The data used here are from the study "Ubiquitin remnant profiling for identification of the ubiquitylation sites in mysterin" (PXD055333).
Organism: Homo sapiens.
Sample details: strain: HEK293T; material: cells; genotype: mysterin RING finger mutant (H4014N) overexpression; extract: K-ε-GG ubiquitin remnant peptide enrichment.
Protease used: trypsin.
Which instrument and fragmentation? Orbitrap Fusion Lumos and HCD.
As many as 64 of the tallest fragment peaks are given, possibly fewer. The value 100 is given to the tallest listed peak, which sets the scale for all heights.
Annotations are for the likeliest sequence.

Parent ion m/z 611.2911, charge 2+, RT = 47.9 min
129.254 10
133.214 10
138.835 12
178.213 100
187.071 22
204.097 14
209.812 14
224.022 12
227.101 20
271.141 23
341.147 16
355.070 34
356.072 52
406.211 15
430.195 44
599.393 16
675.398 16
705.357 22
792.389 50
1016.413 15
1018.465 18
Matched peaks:
187.071 y(2)-NH3
204.097 y(2)
341.147 internal-PEN
406.211 b(2)
430.195 y(4)
705.357 b(5)
792.389 b(6)
1018.465 b(8)
Candidates:
1. YK[GG]ADLSPENA (prob. 80%)
2. something else (prob. 20%)
Measured neutral mass: 1220.568 Da